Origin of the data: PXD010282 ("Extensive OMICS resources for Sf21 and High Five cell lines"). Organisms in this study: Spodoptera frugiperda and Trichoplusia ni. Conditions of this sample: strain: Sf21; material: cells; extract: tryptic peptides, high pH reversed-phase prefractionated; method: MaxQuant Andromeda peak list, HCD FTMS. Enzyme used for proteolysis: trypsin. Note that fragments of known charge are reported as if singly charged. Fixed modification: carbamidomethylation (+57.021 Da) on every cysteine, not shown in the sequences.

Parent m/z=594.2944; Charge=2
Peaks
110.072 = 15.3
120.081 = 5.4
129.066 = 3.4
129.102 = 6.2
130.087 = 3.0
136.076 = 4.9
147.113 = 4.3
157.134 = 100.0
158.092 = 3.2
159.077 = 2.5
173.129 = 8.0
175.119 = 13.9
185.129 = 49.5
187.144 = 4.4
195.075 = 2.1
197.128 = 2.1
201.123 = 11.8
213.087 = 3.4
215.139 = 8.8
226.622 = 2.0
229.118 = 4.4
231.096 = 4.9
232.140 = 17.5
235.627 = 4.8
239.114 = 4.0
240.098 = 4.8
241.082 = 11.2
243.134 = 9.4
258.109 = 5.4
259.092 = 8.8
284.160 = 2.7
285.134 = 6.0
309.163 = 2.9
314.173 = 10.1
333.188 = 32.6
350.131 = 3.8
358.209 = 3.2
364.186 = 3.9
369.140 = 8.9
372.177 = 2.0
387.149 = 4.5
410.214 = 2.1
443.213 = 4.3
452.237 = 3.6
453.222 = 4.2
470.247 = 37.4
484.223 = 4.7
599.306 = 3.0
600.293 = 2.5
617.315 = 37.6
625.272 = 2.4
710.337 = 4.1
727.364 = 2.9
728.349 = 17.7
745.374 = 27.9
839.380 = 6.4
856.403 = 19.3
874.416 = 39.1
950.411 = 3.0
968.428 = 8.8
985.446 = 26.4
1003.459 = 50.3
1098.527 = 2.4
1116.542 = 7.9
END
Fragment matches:
175.119  y1 +R
232.140  y2 +G
333.188  y3 +T
470.247  y4 +H
617.315  y5 +F
309.163  y5²⁺
745.374  y6 +Q
874.416  y7 +E
1003.459  y8 +E
1116.542  y9 +L
185.129  b2 +AL
314.173  b3 +E
443.213  b4 +E
158.092  y1-NH3
452.237  y4-H2O
453.222  y4-NH3
599.306  y5-H2O
600.293  y5-NH3
727.364  y6-H2O
728.349  y6-NH3
364.186  y6-H2O²⁺
856.403  y7-H2O
985.446  y8-H2O
1098.527  y9-H2O
157.134  a2
159.077  int. TG
215.139  int. LE-CO
231.096  int. EE-CO
239.114  int. HT
240.098  int. EQ-H2O
241.082  int. EE-H2O
243.134  int. LE
258.109  int. EQ
259.092  int. EE
285.134  int. FH
369.140  int. EEQ-H2O
372.177  int. LEE
387.149  int. EEQ
110.072  imm(H)
120.081  imm(F)
Possible sequences:
1. ALEEQFHTGR: high, 99%
Monoisotopic mass: 1186.5731 Da
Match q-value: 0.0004